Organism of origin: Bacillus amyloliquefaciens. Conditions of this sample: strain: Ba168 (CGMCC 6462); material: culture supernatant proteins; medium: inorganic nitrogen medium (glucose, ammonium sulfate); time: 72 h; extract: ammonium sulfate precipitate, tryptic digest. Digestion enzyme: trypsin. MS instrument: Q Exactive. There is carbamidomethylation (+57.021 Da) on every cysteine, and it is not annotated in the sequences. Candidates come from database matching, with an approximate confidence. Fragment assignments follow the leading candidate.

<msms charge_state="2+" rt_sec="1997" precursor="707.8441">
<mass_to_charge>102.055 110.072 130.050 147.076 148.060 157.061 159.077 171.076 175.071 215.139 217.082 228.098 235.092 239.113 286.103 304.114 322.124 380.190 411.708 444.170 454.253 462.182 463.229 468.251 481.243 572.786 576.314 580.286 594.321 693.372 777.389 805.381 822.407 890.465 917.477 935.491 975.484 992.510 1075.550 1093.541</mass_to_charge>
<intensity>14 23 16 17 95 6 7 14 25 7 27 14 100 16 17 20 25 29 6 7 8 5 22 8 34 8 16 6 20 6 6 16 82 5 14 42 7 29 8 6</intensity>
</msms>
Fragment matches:
y1 +E: 148.06
y2 +S: 235.09
y3 +S: 322.12
b3 +LEH: 380.19
b4 +T: 481.24
b5 +I: 594.32
b7 +NN: 822.41
b7++: 411.71
b8 +L: 935.49
b8++: 468.25
b9 +G: 992.51
y1-H2O: 130.05
y2-H2O: 217.08
y3-H2O: 304.11
y5-H2O: 462.18
b4-H2O: 463.23
b5-H2O: 576.31
b7-NH3: 805.38
b8-H2O: 917.48
b9-NH3: 975.48
b10-H2O: 1075.55
a2: 215.14
int. SS-CO: 147.08
int. SS-H2O: 157.06
int. GT: 159.08
int. SS: 175.07
int. HT: 239.11
E immonium: 102.06
H immonium: 110.07
Best match: LEHTINNLGTSSE
How sure: 99%
Calculated mass: 1413.6736 Da; Explained intensity: 88%; Bonds covered: 9 of 12; Neutral mass: 1413.674 Da; Peptide ends: one end was not made by the enzyme; Order taken from the database: L1-H3